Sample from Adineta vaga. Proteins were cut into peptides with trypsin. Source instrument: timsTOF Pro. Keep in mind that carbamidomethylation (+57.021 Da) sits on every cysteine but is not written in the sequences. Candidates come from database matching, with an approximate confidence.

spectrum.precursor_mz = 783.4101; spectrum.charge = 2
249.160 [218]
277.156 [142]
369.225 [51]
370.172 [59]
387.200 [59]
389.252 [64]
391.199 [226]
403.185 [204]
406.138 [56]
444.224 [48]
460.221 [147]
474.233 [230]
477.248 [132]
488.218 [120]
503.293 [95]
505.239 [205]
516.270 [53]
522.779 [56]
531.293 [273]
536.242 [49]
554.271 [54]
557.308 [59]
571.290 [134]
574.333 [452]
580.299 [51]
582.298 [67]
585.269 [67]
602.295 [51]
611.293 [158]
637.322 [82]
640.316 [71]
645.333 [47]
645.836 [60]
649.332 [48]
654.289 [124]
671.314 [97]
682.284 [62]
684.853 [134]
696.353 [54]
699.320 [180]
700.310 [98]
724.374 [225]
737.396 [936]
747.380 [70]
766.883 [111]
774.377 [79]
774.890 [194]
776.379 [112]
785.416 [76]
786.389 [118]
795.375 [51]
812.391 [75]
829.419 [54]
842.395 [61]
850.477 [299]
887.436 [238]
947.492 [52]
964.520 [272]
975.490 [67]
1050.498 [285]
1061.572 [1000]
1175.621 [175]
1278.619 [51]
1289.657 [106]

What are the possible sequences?
1) YLNNPNIYANTLR | high

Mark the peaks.
249.16	a2
277.16	b2
389.25	y3
391.20	b3
477.25	a4
488.22	b4-NH3
503.29	y4
505.24	b4
522.78	y9-NH3++
531.29	y9++
557.31	y5-NH3
574.33	y5
585.27	b5-NH3
602.30	b5
645.33	y11++
645.84	y11++ iso1
699.32	b6-NH3
737.40	y6
774.89	precursor-NH3++
812.39	b7-NH3
829.42	b7
850.48	y7
947.49	y8-NH3
964.52	y8
1061.57	y9
1175.62	y10
1278.62	b11
1289.66	y11

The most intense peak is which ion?
m/z 1061.572 is y9: the last 9 residues (PNIYANTLR), charge 1+.